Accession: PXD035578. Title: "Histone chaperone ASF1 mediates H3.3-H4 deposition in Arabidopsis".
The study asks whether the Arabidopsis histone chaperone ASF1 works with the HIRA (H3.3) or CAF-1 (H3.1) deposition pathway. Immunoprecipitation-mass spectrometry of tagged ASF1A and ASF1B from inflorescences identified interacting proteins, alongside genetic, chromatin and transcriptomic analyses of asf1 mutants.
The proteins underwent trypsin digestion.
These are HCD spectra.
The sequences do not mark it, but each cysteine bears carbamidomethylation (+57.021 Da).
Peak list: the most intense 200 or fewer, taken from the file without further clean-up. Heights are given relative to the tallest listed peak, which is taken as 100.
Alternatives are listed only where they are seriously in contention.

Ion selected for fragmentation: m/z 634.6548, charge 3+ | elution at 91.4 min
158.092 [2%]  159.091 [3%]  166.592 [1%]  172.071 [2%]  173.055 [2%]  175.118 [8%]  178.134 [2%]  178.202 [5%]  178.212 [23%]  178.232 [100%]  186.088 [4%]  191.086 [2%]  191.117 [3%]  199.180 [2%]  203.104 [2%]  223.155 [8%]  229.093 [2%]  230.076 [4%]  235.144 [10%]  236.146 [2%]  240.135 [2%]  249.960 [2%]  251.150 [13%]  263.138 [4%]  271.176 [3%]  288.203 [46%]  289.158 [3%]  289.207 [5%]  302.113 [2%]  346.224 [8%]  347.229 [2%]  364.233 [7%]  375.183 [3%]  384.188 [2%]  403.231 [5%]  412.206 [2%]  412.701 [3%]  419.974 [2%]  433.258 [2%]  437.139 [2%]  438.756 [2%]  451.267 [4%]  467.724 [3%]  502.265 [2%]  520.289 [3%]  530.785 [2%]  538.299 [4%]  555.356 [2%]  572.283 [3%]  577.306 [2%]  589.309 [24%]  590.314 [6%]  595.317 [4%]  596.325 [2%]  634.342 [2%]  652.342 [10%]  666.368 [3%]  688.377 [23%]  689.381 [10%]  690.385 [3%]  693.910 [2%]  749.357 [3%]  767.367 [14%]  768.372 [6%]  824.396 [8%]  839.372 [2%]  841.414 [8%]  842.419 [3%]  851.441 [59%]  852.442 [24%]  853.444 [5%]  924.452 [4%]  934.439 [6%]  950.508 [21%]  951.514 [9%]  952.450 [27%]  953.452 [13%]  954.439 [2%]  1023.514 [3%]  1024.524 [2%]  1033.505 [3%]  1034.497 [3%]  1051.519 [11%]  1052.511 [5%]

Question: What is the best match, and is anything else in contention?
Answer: HLLSSGGDGQVYVWDLR, almost certain

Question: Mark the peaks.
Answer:
- y1-NH3, 158.092
- imm W, 159.091
- int. GD, 173.055
- y1, 175.118
- int. GQ, 186.088
- a2, 223.155
- int. GGD, 230.076
- int. VY-CO, 235.144
- int. VY-CO M+1, 236.146
- b2, 251.150
- int. VY, 263.138
- y2-NH3, 271.176
- y2, 288.203
- b6-H2O²⁺, 289.158
- y2 M+1, 289.207
- int. WD, 302.113
- b3-H2O, 346.224
- b3-H2O M+1, 347.229
- b3, 364.233
- b8-H2O²⁺, 375.183
- b8²⁺, 384.188
- y3, 403.231
- b9²⁺, 412.701
- b4-H2O, 433.258
- b4, 451.267
- b10-H2O²⁺, 467.724
- b5-H2O, 520.289
- y8-H2O²⁺, 530.785
- b5, 538.299
- y4-NH3, 572.283
- b6-H2O, 577.306
- y4, 589.309
- y4 M+1, 590.314
- b6, 595.317
- b6 M+1, 596.325
- b7, 652.342
- y5, 688.377
- y5 M+1, 689.381
- y5 M+2, 690.385
- b8-H2O, 749.357
- b8, 767.367
- b8 M+1, 768.372
- b9, 824.396
- y6, 851.441
- y6 M+1, 852.442
- y6 M+2, 853.444
- a10, 924.452
- b10-H2O, 934.439
- y7, 950.508
- y7 M+1, 951.514
- b10, 952.450
- b10 M+1, 953.452
- b11-H2O, 1033.505
- b11, 1051.519

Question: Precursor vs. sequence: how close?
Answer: From the calculated m/z, 634.6550, an error of -0.3 ppm follows.

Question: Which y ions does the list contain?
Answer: y1, y2, y3, y4, y5, y6 and y7.

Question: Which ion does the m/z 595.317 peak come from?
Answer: That's b6 at m/z 595.317, in other words the first 6 residues (HLLSSG), charge 1+.

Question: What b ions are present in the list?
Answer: b2, b3, b4, b5, b6, b7, b8, b9, b10 and b11.